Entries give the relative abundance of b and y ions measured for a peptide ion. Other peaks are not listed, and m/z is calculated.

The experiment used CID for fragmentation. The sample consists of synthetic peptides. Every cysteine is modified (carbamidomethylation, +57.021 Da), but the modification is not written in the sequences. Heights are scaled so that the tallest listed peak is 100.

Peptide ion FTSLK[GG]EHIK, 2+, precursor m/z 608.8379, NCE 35
[249.123,10] b2 | [260.197,11] y2 | [336.155,2] b3 | [384.722,9] y5++ | [397.256,15] y3 |
[441.264,7] y6++ | [449.239,2] b4 | [479.243,2] b7++ | [484.780,100] y7++ | [526.298,38] y4 |
[535.785,38] b8++ | [691.377,14] b5 | [768.436,45] y5 | [820.420,8] b6 | [881.520,18] y6 |
[957.479,18] b7 | [968.552,55] y7 | [1069.600,4] y8 | [1070.563,29] b8

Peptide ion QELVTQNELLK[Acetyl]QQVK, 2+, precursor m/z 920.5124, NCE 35
[371.193,14] b3 | [374.240,10] y3 | [470.261,13] b4 | [502.298,36] y4 | [571.309,4] b5 |
[635.362,1] y10++ | [669.867,1] b11++ | [672.404,81] y5 | [685.886,16] y11++ | [699.367,8] b6 |
[735.420,4] y12++ | [785.488,49] y6 | [791.962,14] y13++ | [797.925,5] b13++ | [813.410,3] b7 |
[847.460,14] b14++ | [856.483,3] y14++ | [898.572,37] y7 | [942.453,4] b8 | [1027.615,25] y8 |
[1055.537,11] b9 | [1141.658,56] y9 | [1168.621,19] b10 | [1269.716,30] y10 | [1338.726,25] b11 |
[1370.764,100] y11 | [1466.785,11] b12 | [1469.832,21] y12 | [1582.916,9] y13 | [1594.844,4] b13 |
[1693.912,6] b14

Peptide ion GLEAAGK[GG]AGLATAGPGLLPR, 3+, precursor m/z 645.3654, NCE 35
[272.172,32] y2 | [300.155,6] b3 | [326.711,47] y6++ | [355.221,16] y7++ | [371.193,12] b4 |
[385.256,33] y3 | [390.740,5] y8++ | [406.717,3] b8++ | [435.227,2] b9++ | [441.264,11] y9++ |
[442.230,30] b5 | [476.782,12] y10++ | [491.769,7] b10++ | [498.340,19] y4 | [499.251,12] b6 |
[527.288,9] b11++ | [533.324,10] y11++ | [555.361,19] y5 | [561.835,18] y12++ | [577.812,16] b12++ |
[597.354,11] y13++ | [613.330,79] b13++ | [652.414,63] y6 | [690.367,7] b15++ | [709.436,100] y7 |
[718.423,2] y14++ | [718.878,13] b16++ | [741.389,18] b7 | [746.933,27] y15++ | [775.420,42] b17++ |
[780.473,22] y8 | [782.452,16] y16++ | [812.426,23] b8 | [817.970,24] y17++ | [831.962,99] b18++ |
[869.448,11] b9 | [880.489,8] b19++ | [881.520,19] y9 | [882.492,20] y18++ | [939.034,7] y19++ |
[952.557,4] y10 | [982.532,9] b10 | [1053.569,8] b11 | [1154.616,3] b12 | [1225.654,4] b13 |
[1282.675,8] b14

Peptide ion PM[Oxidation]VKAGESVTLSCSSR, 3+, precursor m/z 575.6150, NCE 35
[175.119,1] y1 | [245.095,6] b2 | [255.110,2] y4++ | [262.151,2] y2 | [272.152,2] b5++ |
[298.626,2] y5++ | [344.164,7] b3 | [349.183,7] y3 | [355.169,6] y6++ | [365.184,7] b7++ |
[405.692,10] y7++ | [408.700,2] b8++ | [455.227,1] y8++ | [458.234,27] b9++ | [472.259,6] b4 |
[498.743,2] y9++ | [509.214,54] y4 | [543.296,19] b5 | [563.264,19] y10++ | [565.300,18] b11++ |
[591.775,2] y11++ | [596.246,100] y5 | [600.317,5] b6 | [608.816,9] b12++ | [627.293,2] y12++ |
[688.831,14] b13++ | [691.341,6] y13++ | [709.330,47] y6 | [729.360,8] b7 | [732.347,4] b14++ |
[740.875,18] y14++ | [775.863,2] b15++ | [810.377,59] y7 | [814.393,7] y15++ | [816.392,5] b8 |
[909.446,3] y8 | [915.460,12] b9 | [996.478,2] y9 | [1016.508,3] b10 | [1129.592,1] b11

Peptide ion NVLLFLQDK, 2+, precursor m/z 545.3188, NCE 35
[214.119,21] b2 | [262.140,5] y2 | [327.203,28] b3 | [390.198,8] y3 | [438.763,3] y7++ |
[440.287,23] b4 | [488.297,2] y8++ | [503.282,10] y4 | [587.355,7] b5 | [650.351,42] y5 |
[700.439,8] b6 | [763.435,42] y6 | [828.498,5] b7 | [876.519,100] y7 | [943.525,2] b8

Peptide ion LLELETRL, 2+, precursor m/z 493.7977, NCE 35
[227.175,40] b2 | [288.203,6] y2 | [356.218,22] b3 | [380.714,5] y6++ | [389.251,19] y3 |
[428.250,59] b7++ | [437.256,4] y7++ | [469.302,13] b4 | [518.293,34] y4 | [598.345,8] b5 |
[631.377,41] y5 | [699.392,2] b6 | [760.420,100] y6 | [855.493,10] b7 | [873.504,4] y7

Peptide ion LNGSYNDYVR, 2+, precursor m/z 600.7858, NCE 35
[175.119,8] y1 | [228.134,24] b2 | [274.187,13] y2 | [285.156,8] b3 | [372.188,6] b4 |
[415.196,2] y6++ | [437.251,27] y3 | [458.712,3] y7++ | [487.222,9] y8++ | [535.251,17] b5 |
[544.244,35] y9++ | [552.278,23] y4 | [649.294,5] b6 | [666.321,51] y5 | [764.321,6] b7 |
[829.384,66] y6 | [916.416,23] y7 | [927.384,2] b8 | [973.437,100] y8 | [1026.453,6] b9 |
[1087.480,6] y9

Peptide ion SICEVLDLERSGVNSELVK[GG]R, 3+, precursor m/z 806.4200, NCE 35
[315.208,1] y4++ | [361.154,4] b3 | [417.257,13] y2 | [423.246,2] y6++ | [480.267,6] y7++ |
[490.197,7] b4 | [516.325,19] y3 | [529.801,3] y8++ | [558.312,5] y9++ | [589.265,8] b5 |
[601.828,5] y10++ | [608.306,7] b10++ | [629.409,29] y4 | [651.822,3] b11++ | [680.332,21] b12++ |
[702.349,8] b6 | [729.867,8] b13++ | [744.400,34] y12++ | [758.452,16] y5 | [786.888,14] b14++ |
[817.376,3] b7 | [830.404,9] b15++ | [845.484,20] y6 | [858.455,82] y14++ | [894.925,8] b16++ |
[914.997,59] y15++ | [930.460,7] b8 | [951.467,9] b17++ | [959.527,31] y7 | [964.532,50] y16++ |
[1001.002,5] b18++ | [1029.053,57] y17++ | [1058.595,4] y8 | [1059.503,5] b9 | [1109.068,100] y18++ |
[1115.617,7] y9 | [1122.070,11] b19++ | [1165.610,2] y19++ | [1202.649,6] y10 | [1215.604,7] b10 |
[1302.636,4] b11 | [1359.657,5] b12 | [1458.726,8] b13 | [1572.769,1] b14

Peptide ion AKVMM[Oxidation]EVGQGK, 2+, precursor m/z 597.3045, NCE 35
[200.139,23] b2 | [204.134,13] y2 | [244.645,3] y5++ | [289.145,3] b5++ | [299.208,14] b3 |
[332.193,5] y3 | [382.684,12] y7++ | [389.214,26] y4 | [403.201,4] b7++ | [430.248,4] b4 |
[431.712,3] b8++ | [448.204,3] y8++ | [488.283,36] y5 | [495.741,8] b9++ | [497.738,13] y9++ |
[524.252,12] b10++ | [561.786,29] y10++ | [577.284,9] b5 | [617.325,19] y6 | [706.326,16] b6 |
[764.361,9] y7 | [805.395,29] b7 | [862.416,5] b8 | [895.401,52] y8 | [990.475,22] b9 |
[994.470,100] y9 | [1047.496,22] b10

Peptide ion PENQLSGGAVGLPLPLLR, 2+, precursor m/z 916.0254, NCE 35
[341.146,5] b3 | [469.204,8] b4 | [498.340,28] y4 | [582.288,10] b5 | [611.424,4] y5 |
[669.320,4] b6 | [708.477,100] y6 | [726.342,2] b7 | [783.363,2] b8 | [802.978,4] y16++ |
[821.561,14] y7 | [854.400,8] b9 | [878.582,77] y8 | [953.469,22] b10 | [977.651,29] y9 |
[1010.490,5] b11 | [1048.688,9] y10 | [1105.709,22] y11 | [1123.574,25] b12 | [1162.731,31] y12 |
[1220.627,1] b13 | [1249.763,48] y13 | [1333.711,14] b14 | [1362.847,12] y14 | [1490.905,2] y15 |
[1543.848,2] b16 | [1604.948,2] y16 | [1656.932,6] b17